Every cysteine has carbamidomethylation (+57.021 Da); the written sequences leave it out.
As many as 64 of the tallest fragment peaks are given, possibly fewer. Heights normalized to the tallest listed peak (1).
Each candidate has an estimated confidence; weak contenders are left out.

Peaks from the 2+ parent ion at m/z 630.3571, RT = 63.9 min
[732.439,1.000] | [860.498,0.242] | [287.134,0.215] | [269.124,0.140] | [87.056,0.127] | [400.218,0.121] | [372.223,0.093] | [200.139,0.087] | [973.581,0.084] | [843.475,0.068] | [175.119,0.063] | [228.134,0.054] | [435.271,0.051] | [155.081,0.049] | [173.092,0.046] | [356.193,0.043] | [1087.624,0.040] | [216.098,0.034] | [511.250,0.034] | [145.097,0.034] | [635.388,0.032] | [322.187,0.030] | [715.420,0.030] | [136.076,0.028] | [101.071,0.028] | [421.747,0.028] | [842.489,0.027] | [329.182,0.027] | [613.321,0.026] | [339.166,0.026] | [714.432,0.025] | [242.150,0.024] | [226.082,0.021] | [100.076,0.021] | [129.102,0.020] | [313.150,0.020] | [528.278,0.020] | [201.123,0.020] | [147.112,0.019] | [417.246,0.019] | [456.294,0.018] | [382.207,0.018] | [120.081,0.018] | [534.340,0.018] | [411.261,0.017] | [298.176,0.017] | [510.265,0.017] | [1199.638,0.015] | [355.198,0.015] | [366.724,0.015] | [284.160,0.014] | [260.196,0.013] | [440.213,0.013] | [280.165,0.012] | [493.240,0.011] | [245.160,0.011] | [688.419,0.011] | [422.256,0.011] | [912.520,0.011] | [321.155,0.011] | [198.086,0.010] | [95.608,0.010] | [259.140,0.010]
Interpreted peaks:
m/z 87.056: immonium N
m/z 101.071: immonium Q
m/z 120.081: immonium F
m/z 145.097: a2+
m/z 155.081: b2-H2O+
m/z 173.092: b2+
m/z 175.119: y1+
m/z 198.086: internal-TN-H2O
m/z 200.139: internal-NL-CO
m/z 201.123: internal-TV
m/z 216.098: internal-TN
m/z 228.134: internal-NL
m/z 242.150: internal-LQ
m/z 259.140: a3+
m/z 269.124: b3-H2O+
m/z 280.165: internal-PTV-H2O
m/z 287.134: b3+
m/z 298.176: internal-PTV
m/z 322.187: y2+
m/z 329.182: internal-TNL
m/z 356.193: internal-NLQ
m/z 366.724: y6++
m/z 372.223: a4+
m/z 382.207: b4-H2O+
m/z 400.218: b4+
m/z 411.261: internal-PTVL
m/z 421.747: y7-H2O++
m/z 435.271: y3+
m/z 510.265: b5-H2O+
m/z 511.250: b5-NH3+
m/z 528.278: b5+
m/z 534.340: y4+
m/z 635.388: y5+
m/z 714.432: y6-H2O+
m/z 715.420: y6-NH3+
m/z 732.439: y6+
m/z 842.489: y7-H2O+
m/z 843.475: y7-NH3+
m/z 860.498: y7+
m/z 973.581: y8+
m/z 1087.624: y9+
Leading candidate: ATNLQPTVLFR - 0.99
Theoretical neutral mass: 1258.7034 Da
Intensity explained: 89%
Bond coverage: 9 of 10
Measured neutral mass: 1258.700 Da
Specificity: one end was not made by the enzyme

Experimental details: Source species: Segatella baroniae B14. Recorded for this sample: strain: B14; material: cells; medium: M2-B. Protein digestion was performed with trypsin. Mass spectrometer Q Exactive HF, fragmentation HCD.